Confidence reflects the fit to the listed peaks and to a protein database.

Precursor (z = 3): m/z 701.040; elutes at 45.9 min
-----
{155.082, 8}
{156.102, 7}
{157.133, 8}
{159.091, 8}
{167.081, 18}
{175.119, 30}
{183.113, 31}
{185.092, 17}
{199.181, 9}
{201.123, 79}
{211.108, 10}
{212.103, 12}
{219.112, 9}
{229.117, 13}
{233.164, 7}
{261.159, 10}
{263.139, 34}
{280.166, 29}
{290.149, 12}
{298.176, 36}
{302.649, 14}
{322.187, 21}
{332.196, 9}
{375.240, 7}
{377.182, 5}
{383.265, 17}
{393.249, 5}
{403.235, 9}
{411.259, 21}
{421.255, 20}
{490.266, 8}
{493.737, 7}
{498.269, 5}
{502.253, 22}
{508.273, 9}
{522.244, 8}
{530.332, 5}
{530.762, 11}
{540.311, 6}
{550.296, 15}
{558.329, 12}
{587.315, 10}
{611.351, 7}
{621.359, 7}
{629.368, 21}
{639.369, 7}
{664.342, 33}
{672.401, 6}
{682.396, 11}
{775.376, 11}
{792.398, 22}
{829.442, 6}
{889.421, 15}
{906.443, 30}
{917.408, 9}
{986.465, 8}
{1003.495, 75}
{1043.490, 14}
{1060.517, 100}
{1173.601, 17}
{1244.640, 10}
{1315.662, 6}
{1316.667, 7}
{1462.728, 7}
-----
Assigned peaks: 175.119 -> y1 +R | 322.187 -> y2 +F | 421.255 -> y3 +V | 550.296 -> y4 +E | 664.342 -> y5 +N | 792.398 -> y6 +Q | 906.443 -> y7 +N | 1003.495 -> y8 +P | 502.253 -> y8^2 | 1060.517 -> y9 +G | 530.762 -> y9^2 | 1173.601 -> y10 +I | 1244.640 -> y11 +A | 1315.662 -> y12 +A | 1462.728 -> y13 +F | 229.117 -> b2 +EV | 639.369 -> b6 | 775.376 -> y6-NH3 | 889.421 -> y7-NH3 | 986.465 -> y8-NH3 | 493.737 -> y8-NH3^2 | 1043.490 -> y9-NH3 | 522.244 -> y9-NH3^2 | 211.108 -> b2-H2O | 508.273 -> b5-H2O | 621.359 -> b6-H2O | 201.123 -> a2 | 298.176 -> a3 | 155.082 -> int. GP | 167.081 -> int. PS-H2O | 185.092 -> int. PS | 212.103 -> int. PN | 219.112 -> int. FA | 233.164 -> int. IF-CO | 261.159 -> int. IF | 290.149 -> int. FAA | 332.196 -> int. IFA | 403.235 -> int. IFAA | 411.259 -> int. PSLI | 558.329 -> int. PSLIF | 629.368 -> int. PSLIFA | 1316.667 -> y12 13C
Top hit: EVPSLIFAAIGPNQNEVFR
Estimated probability: 0.99
Molecular formula: C96H149N25O28
Explained intensity: 77%
Bonds covered: 14 of 18
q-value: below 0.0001
Source protein: Microtubule actin cross linking factor 1 (EmuJ_000471500, A0A068Y5P3)
Protein's organism: Echinococcus multilocularis
Neutral mass: 2100.098 Da

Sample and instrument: The sample is from Echinococcus multilocularis. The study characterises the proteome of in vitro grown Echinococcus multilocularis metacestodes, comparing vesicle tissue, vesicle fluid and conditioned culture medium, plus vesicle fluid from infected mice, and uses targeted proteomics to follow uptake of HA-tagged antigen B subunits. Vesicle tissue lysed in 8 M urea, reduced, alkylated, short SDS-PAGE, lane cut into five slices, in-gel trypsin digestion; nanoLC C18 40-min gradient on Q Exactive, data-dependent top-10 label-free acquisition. Sample conditions: material: metacestode vesicle tissue; method: nanoLC C18, Q Exactive, data-dependent label-free. Protease for the digest: trypsin. Note that fragmentation was by HCD.